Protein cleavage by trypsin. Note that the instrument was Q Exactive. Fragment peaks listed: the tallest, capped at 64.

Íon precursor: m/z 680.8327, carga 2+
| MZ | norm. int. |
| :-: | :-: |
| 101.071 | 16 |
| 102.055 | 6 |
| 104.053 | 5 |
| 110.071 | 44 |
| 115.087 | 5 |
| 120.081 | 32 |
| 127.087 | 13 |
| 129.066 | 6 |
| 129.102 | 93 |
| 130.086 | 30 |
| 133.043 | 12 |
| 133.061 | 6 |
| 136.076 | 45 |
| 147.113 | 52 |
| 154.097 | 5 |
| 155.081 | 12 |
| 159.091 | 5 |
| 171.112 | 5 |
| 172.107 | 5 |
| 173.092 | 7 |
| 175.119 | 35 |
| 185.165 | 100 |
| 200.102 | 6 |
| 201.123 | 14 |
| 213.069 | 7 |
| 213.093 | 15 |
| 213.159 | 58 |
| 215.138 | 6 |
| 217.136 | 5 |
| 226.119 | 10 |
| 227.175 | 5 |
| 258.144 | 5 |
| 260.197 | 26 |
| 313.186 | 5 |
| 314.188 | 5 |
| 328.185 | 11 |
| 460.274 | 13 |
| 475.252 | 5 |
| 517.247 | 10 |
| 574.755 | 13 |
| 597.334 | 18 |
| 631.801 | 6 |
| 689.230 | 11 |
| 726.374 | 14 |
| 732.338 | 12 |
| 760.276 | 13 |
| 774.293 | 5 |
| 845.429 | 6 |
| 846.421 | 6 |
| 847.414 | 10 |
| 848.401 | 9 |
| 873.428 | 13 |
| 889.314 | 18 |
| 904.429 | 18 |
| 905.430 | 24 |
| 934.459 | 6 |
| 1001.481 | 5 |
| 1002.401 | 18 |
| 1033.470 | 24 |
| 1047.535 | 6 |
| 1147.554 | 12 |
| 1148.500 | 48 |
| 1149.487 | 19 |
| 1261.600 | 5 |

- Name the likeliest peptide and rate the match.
  VLDC(+57.02)FEHAELK
Match probability: 0.99

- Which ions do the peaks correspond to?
  a2 = 185.17, y1-H2O = 129.10, b2 = 213.16, y1 = 147.11, y9 = 1148.50, immonium H = 110.07, immonium F = 120.08, y1-NH3 = 130.09, y2 = 260.20, y8 = 1033.47, y5 = 597.33, y6 = 726.37, y9^2 = 574.76, y4 = 460.27, immonium C(cam) = 133.04, b3 = 328.19, y8^2 = 517.25, immonium E = 102.06, y10 = 1261.60

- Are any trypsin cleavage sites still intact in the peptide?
  It has none.

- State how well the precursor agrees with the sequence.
  Computed m/z 680.8319, giving +1.1 ppm error.

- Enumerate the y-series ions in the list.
  y1, y2, y4, y5, y6, y8, y9 and y10.